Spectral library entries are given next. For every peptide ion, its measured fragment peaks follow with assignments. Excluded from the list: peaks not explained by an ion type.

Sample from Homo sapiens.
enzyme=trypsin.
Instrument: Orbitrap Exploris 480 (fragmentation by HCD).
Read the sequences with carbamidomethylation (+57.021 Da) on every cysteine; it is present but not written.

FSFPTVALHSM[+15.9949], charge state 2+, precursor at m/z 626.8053
171.113: 38 "internal VA"
181.097: 11 "internal PT-H2O"
199.108: 33 "internal PT"
207.113: 65 "a_2"
217.097: 53 "b_2-H2O"
235.107: 71 "b_2"
253.086: 25 "y_2"
364.165: 41 "b_3-H2O"
369.212: 20 "internal PTVA"
372.135: 11 "y_3-H2O"
390.143: 64 "y_3"
482.300: 11 "internal PTVAL"
503.225: 25 "y_4"
574.270: 46 "y_5"
619.358: 32 "internal PTVALH"
673.338: 45 "y_6"
774.381: 46 "y_7"
807.432: 42 "y_8-CH4SO"
853.423: 22 "y_8-H2O"
871.436: 100 "y_8"
Probability: 0.99

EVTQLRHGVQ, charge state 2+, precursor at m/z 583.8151
129.066: 19 "y_1-H2O"
130.050: 32 "y_1-NH3"
147.077: 77 "y_1"
201.124: 100 "a_2"
229.119: 30 "b_2"
440.223: 22 "y_4"
574.815: 28 "parent-H2O(2+)"
596.334: 39 "y_5"
709.408: 30 "y_6"
837.470: 18 "y_7"
921.506: 22 "b_8"
938.524: 74 "y_8"
Probability: 0.99